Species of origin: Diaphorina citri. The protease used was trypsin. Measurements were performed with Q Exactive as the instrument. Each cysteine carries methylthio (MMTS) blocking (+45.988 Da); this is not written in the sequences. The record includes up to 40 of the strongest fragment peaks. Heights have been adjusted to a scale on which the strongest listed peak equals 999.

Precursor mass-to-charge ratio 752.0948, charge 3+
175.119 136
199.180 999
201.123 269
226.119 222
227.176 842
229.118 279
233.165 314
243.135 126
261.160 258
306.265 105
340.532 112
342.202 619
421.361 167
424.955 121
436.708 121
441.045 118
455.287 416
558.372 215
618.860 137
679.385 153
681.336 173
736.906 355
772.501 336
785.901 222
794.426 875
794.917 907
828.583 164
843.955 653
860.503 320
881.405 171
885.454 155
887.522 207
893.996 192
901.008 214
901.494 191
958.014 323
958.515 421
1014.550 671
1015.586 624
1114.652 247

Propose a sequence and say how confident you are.
#1 ILIDLVN(+0.98)DDKVQDTLAALRK | 0.99

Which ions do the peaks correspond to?
558.37 y5 | 772.50 y7 | 887.52 y8 | 1015.59 y9 | 1114.65 y10 | 679.39 y12++ | 736.91 y13++ | 794.43 y14++ | 843.96 y15++ | 958.01 y17++ | 1014.55 y18++ | 227.18 b2 | 455.29 b4 | 785.90 y14-NH3++ | 199.18 a2 | 201.12 ID-CO internal | 229.12 ID internal | 342.20 LID internal | 958.52 y17++ M+1

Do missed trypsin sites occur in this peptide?
Number missed: 2, directly after K10 and R19.

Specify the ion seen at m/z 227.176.
m/z 227.176 corresponds to b2, i.e. the first 2 residues (IL), charge 1+.

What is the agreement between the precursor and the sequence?
The calculated m/z equals 752.0933; accordingly, the error equals +2.0 ppm.